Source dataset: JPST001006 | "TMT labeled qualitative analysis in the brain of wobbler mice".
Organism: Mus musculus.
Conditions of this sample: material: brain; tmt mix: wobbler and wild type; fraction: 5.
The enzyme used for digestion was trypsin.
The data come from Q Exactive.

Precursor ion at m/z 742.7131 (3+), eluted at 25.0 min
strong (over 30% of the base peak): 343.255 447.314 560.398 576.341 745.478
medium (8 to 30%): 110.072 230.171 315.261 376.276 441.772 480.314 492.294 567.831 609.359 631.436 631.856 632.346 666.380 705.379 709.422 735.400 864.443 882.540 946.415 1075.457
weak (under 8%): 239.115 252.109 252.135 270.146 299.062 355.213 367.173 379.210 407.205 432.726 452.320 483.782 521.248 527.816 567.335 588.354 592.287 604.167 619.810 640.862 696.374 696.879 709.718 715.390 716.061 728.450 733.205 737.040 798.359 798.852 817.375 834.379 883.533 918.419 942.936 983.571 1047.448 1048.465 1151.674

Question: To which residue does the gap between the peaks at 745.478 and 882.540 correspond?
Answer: The match is histidine (H): gap 137.062, residue mass 137.059.

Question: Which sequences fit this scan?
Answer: [TMT6plex]-IHEGC[Trioxidation]EEPATHNALAK[TMT6plex]
Assignment confidence: 90%

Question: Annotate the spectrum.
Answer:
mz,ion
376.28,y1
447.31,y2
560.40,y3
631.44,y4
745.48,y5
882.54,y6
441.77,y6²⁺
492.29,y7²⁺
527.82,y8²⁺
1151.67,y9
576.34,y9²⁺
640.86,y10²⁺
705.38,y11²⁺
343.26,b1
480.31,b2
609.36,b3
666.38,b4
817.38,b5
946.42,b6
1075.46,b7
798.36,b12²⁺
728.45,y5-NH3
483.78,y7-NH3²⁺
567.34,y9-H2O²⁺
567.83,y9-NH3²⁺
631.86,y10-H2O²⁺
632.35,y10-NH3²⁺
696.37,y11-H2O²⁺
315.26,a1
452.32,a2
918.42,a6
737.04,p-NH3³⁺
239.12,int. TH
252.11,int. HN
252.14,int. PAT-H2O
270.15,int. PAT
407.21,int. PATH
521.25,int. PATHN
592.29,int. PATHNA
110.07,imm H
230.17,intact tag
696.88,y11-H2O²⁺+i